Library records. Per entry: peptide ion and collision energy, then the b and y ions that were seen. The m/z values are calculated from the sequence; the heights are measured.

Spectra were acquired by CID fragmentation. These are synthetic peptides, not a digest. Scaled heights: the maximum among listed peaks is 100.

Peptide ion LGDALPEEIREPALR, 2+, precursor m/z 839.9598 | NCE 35
286.140	1	b3
288.203	1	y2
357.177	3	b4
359.240	1	y3
427.764	4	y7^2+
456.293	23	y4
470.261	2	b5
492.285	3	y8^2+
567.314	2	b6
585.336	4	y5
605.333	11	y10^2+
612.317	1	b11^2+
661.875	2	y11^2+
697.394	100	y12^2+
741.437	1	y6
752.904	1	b14^2+
754.907	10	y13^2+
783.418	1	y14^2+
825.399	3	b8
854.521	5	y7
938.483	5	b9
983.563	2	y8
1094.584	3	b10
1112.606	1	y9
1209.659	4	y10
1223.627	19	b11
1320.679	1	b12
1322.743	1	y11
1391.717	1	b13
1393.780	1	y12
1504.801	6	b14
1565.828	1	y14

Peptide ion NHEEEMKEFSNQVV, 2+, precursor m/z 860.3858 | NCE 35
252.109	3	b2
345.213	2	y3
381.152	4	b3
449.690	1	b7^2+
459.256	1	y4
510.194	7	b4
514.211	1	b8^2+
541.271	2	y9^2+
546.288	3	y5
631.261	4	b10^2+
639.237	14	b5
670.314	3	y11^2+
688.283	6	b11^2+
693.357	4	y6
734.835	8	y12^2+
752.312	32	b12^2+
770.277	27	b6
801.846	100	b13^2+
822.399	4	y7
898.372	7	b7
950.494	7	y8
1027.415	7	b8
1081.535	7	y9
1174.483	16	b9
1210.577	4	y10
1261.515	5	b10
1339.620	6	y11
1375.558	5	b11
1468.662	8	y12
1503.617	1	b12

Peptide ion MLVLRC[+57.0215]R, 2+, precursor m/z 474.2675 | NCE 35
175.119	36	y1
245.132	100	b2
302.671	17	y4^2+
307.196	1	b5^2+
335.150	54	y2
344.200	77	b3
352.205	68	y5^2+
387.212	8	b6^2+
408.747	49	y6^2+
457.284	58	b4
491.251	16	y3
604.335	38	y4
613.385	34	b5
703.403	40	y5
773.416	32	b6
816.487	6	y6

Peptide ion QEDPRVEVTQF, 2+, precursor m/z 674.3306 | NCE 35
258.108	6	b2
294.145	16	y2
363.182	1	b6^2+
373.135	14	b3
395.193	35	y3
427.704	1	b7^2+
470.188	2	b4
477.238	4	b8^2+
488.267	5	y8^2+
494.261	8	y4
527.762	9	b9^2+
545.780	2	y9^2+
591.791	100	b10^2+
610.301	3	y10^2+
623.304	5	y5
626.289	3	b5
722.372	3	y6
725.358	5	b6
854.400	12	b7
878.473	1	y7
953.469	53	b8
975.526	67	y8
1054.516	29	b9
1090.553	15	y9
1182.575	2	b10
1219.595	1	y10

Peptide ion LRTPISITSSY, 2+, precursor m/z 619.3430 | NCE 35
182.081	7	y1
269.113	31	y2
270.192	10	b2
291.192	1	b5^2+
356.145	14	y3
371.240	8	b3
391.250	3	b7^2+
441.774	14	b8^2+
457.193	41	y4
468.293	1	b4
485.290	5	b9^2+
528.806	34	b10^2+
570.277	10	y5
581.377	54	b5
657.309	25	y6
668.409	13	b6
770.393	1	y7
781.493	100	b7
867.446	7	y8
882.541	51	b8
968.494	12	y9
969.573	39	b9
1056.605	17	b10
1124.595	1	y10

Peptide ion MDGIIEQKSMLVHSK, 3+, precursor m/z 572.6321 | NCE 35
186.106	1	y3^2+
234.145	2	y2
247.075	10	b2
292.182	1	y5^2+
304.096	8	b3
357.702	1	y6^2+
371.204	24	y3
401.218	2	y7^2+
417.180	7	b4
458.234	3	b8^2+
465.265	4	y8^2+
470.272	8	y4
529.295	13	y9^2+
530.264	6	b5
567.270	1	b10^2+
583.356	12	y5
593.816	13	y10^2+
623.812	1	b11^2+
650.358	55	y11^2+
659.307	2	b6
673.346	1	b12^2+
706.900	8	y12^2+
714.397	6	y6
735.411	96	y13^2+
785.392	4	b14^2+
787.365	1	b7
792.924	100	y14^2+
801.429	7	y7
915.460	1	b8
929.524	3	y8
1002.492	1	b9
1057.582	1	y9
1133.533	1	b10
1186.625	1	y10
1246.617	1	b11
1299.709	1	y11
1345.685	1	b12

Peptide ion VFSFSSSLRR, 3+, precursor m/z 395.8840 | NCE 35
166.114	7	y2^2+
175.119	4	y1
222.656	1	y3^2+
247.144	20	b2
266.172	1	y4^2+
309.688	1	y5^2+
331.220	2	y2
334.176	1	b3
353.204	4	y6^2+
426.738	4	y7^2+
444.304	4	y3
470.254	100	y8^2+
481.245	16	b4
506.267	10	b9^2+
531.336	1	y4
543.788	19	y9^2+
618.368	1	y5
655.309	1	b6
705.400	1	y6

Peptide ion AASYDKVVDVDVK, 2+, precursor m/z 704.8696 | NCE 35
230.114	2	b3
246.181	46	y2
318.653	1	b6^2+
361.208	8	y3
368.187	1	b7^2+
387.224	1	y7^2+
393.177	1	b4
451.271	1	y8^2+
460.277	54	y4
475.235	1	b9^2+
508.204	10	b5
524.769	1	b10^2+
575.304	21	y5
582.283	3	b11^2+
590.316	12	y10^2+
631.817	1	b12^2+
633.832	45	y11^2+
636.299	7	b6
669.351	11	y12^2+
674.372	32	y6
735.367	25	b7
773.440	31	y7
834.436	19	b8
901.535	27	y8
949.463	72	b9
1016.562	18	y9
1048.531	15	b10
1163.558	100	b11
1179.626	4	y10
1262.626	21	b12
1266.658	4	y11
1337.695	1	y12

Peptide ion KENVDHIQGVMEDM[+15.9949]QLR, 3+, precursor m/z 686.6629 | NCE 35
236.132	1	b4^2+
258.145	3	b2
282.152	5	y4^2+
288.203	4	y2
362.175	3	b6^2+
372.188	2	b3
404.187	2	y6^2+
416.262	3	y3
418.717	4	b7^2+
469.707	7	y7^2+
471.256	4	b4
482.746	8	b8^2+
511.257	100	b9^2+
519.241	3	y8^2+
547.752	41	y9^2+
560.791	17	b10^2+
563.297	6	y4
586.283	5	b5
611.781	15	y10^2+
626.311	7	b11^2+
668.323	74	y11^2+
678.324	5	y5
723.342	30	b6
736.853	8	y12^2+
748.346	2	b13^2+
794.366	5	y13^2+
807.367	20	y6
836.426	12	b7
843.901	9	y14^2+
885.893	5	b15^2+
900.922	19	y15^2+
938.407	25	y7
942.435	7	b16^2+
964.485	19	b8
965.443	71	y16^2+
1021.506	3	b9
1037.475	2	y8
1094.497	20	y9
1120.575	3	b10
1222.555	3	y10
1251.615	1	b11
1335.640	1	y11

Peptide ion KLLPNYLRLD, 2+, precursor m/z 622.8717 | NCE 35
242.186	3	b2
247.129	1	y2
340.192	1	y5^2+
355.270	14	b3
365.218	1	b6^2+
397.214	1	y6^2+
403.230	3	y3
421.760	1	b7^2+
445.740	10	y7^2+
452.323	1	b4
499.811	8	b8^2+
502.282	13	y8^2+
516.314	4	y4
556.353	6	b9^2+
566.366	2	b5
679.377	3	y5
729.429	2	b6
793.420	5	y6
842.513	2	b7
890.473	100	y7
998.615	1	b8
1003.557	25	y8
1111.699	1	b9
1116.641	14	y9